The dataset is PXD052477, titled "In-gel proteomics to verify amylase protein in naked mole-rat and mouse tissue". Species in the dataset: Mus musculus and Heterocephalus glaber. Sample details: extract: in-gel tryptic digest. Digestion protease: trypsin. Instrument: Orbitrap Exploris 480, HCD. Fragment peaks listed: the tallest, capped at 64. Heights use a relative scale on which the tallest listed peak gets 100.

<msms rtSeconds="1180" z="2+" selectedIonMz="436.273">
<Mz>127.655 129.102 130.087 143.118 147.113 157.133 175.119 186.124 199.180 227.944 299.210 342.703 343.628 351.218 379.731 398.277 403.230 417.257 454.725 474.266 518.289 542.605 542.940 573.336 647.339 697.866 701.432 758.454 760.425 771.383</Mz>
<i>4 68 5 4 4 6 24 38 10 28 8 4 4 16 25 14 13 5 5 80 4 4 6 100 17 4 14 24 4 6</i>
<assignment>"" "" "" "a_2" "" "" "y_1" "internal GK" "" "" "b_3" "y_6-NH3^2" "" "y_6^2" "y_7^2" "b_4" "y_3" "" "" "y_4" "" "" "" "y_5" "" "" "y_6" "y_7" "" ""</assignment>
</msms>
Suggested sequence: LGKVAIDR
ID confidence: 99%
Other candidates: none
Elemental formula: C38H70N12O11
Calculated monoisotopic mass: 870.5287 Da
Explained intensity: 67%
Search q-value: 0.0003
Residues the ladder does not order: I6-D7